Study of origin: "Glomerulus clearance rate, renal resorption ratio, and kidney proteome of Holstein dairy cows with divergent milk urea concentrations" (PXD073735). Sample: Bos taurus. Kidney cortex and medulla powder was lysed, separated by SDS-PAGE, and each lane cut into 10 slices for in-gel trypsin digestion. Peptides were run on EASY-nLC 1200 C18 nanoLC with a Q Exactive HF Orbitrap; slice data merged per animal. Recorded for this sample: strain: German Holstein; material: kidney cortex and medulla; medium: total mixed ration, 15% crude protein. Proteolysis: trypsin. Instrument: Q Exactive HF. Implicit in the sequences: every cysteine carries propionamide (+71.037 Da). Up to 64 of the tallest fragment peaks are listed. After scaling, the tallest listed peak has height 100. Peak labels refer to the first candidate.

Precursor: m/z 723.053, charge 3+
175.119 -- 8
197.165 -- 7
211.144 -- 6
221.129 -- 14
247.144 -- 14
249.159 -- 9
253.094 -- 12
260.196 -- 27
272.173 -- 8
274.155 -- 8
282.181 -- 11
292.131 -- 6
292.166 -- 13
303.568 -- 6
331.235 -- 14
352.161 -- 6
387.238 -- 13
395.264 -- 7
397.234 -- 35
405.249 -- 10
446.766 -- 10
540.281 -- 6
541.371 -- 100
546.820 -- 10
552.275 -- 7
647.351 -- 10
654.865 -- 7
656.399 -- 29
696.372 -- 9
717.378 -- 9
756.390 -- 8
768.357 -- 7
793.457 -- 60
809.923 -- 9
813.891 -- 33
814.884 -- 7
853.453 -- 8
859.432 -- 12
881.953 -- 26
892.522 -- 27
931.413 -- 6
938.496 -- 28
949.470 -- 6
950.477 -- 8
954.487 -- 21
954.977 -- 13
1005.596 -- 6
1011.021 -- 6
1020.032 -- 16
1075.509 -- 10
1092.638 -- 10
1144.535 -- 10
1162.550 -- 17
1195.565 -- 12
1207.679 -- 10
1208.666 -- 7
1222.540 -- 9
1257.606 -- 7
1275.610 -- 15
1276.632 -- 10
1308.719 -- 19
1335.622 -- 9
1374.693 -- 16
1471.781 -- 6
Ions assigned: 260.196 [y2]; 331.235 [y3]; 541.371 [y5]; 656.399 [y6]; 793.457 [y7]; 397.234 [y7++]; 892.522 [y8]; 446.766 [y8++]; 1005.596 [y9]; 1092.638 [y10]; 546.820 [y10++]; 1207.679 [y11]; 1308.719 [y12]; 654.865 [y12++]; 1471.781 [y13]; 809.923 [y14++]; 853.453 [y15++]; 881.953 [y16++]; 938.496 [y17++]; 1020.032 [y18++]; 292.166 [b2]; 405.249 [b3]; 696.372 [b6]; 859.432 [b7]; 1075.509 [b9]; 1162.550 [b10]; 1275.610 [b11]; 1374.693 [b12]; 756.390 [b13++]; 813.891 [b14++]; 954.487 [b17++]; 1011.021 [b18++]; 274.155 [b2-H2O]; 387.238 [b3-H2O]; 1144.535 [b10-H2O]; 1257.606 [b11-H2O]; 717.378 [precursor-NH3+++]; 211.144 [int. PL]; 253.094 [int. HD]; 282.181 [int. PLA]; 292.131 [int. GSF]; 352.161 [int. VHD]; 395.264 [int. PLAL]
What it could be:
#1 KYLGSFYTDSLVHDPLALK (confidence 99%)
Elemental formula: C102H155N23O29; Calculated monoisotopic mass: 2166.1361 Da; Explained intensity: 80%; Species: Bos taurus; Observed mass: 2166.137 Da; Stretches of unproven order: P15-L16